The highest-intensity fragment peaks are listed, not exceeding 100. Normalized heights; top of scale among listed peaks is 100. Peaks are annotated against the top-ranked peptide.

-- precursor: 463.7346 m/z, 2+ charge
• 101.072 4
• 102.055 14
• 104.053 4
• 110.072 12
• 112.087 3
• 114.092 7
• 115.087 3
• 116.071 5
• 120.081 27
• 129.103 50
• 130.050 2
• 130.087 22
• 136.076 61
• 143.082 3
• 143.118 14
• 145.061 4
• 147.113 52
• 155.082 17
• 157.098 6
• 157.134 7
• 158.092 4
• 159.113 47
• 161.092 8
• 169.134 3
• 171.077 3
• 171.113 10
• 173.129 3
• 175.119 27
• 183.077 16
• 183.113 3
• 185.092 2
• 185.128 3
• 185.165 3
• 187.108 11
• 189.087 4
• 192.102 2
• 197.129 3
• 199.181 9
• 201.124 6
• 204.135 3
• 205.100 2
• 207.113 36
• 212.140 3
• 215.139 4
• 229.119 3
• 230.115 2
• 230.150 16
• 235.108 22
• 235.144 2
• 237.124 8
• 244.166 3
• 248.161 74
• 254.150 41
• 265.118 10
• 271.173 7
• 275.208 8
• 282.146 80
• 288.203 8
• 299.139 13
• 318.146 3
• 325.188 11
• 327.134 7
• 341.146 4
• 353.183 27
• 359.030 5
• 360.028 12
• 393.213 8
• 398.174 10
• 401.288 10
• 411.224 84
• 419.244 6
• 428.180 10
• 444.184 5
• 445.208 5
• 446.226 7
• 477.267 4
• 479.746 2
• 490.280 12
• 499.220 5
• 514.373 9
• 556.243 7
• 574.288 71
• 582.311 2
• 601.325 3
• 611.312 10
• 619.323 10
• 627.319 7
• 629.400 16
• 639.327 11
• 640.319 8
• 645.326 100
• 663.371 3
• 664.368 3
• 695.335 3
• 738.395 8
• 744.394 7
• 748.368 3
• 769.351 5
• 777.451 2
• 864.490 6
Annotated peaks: 147.113 [y1] | 248.161 [y2] | 411.224 [y3] | 574.288 [y4] | 645.326 [y5] | 744.394 [y6] | 183.077 [b2] | 282.146 [b3] | 353.183 [b4] | 129.103 [y1-H2O] | 130.087 [y1-NH3] | 230.150 [y2-H2O] | 393.213 [y3-H2O] | 627.319 [y5-H2O] | 265.118 [b3-NH3] | 499.220 [b5-NH3] | 155.082 [a2] | 254.150 [a3] | 325.188 [a4] | 143.118 [int AV-CO] | 171.113 [int AV] | 207.113 [int AY-CO] | 235.108 [int AY] | 299.139 [int YY-CO] | 327.134 [int YY] | 398.174 [int AYY] | 428.180 [int YYT] | 101.072 [immonium Q] | 136.076 [immonium Y]
Sequences that fit:
  [-17.0265]-QAVAYYTK	0.99
PTMs: cyclisation to pyroglutamate on the N-terminus
Molecular formula: C44H63N9O13
Share of listed intensity explained: 65%
Cleavages seen: 6 of 7
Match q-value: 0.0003
Measured neutral mass: 925.455 Da
Stretches of unproven order: Q1-A2

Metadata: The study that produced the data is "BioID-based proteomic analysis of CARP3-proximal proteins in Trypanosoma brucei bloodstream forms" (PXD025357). Origin (species): Trypanosoma brucei. Sample conditions: material: cells; time: bloodstream form. Enzyme used for proteolysis: trypsin. Instrument used: Q Exactive. The peak lists were processed by MaxQuant, which moves fragments of known charge to their 1+ m/z.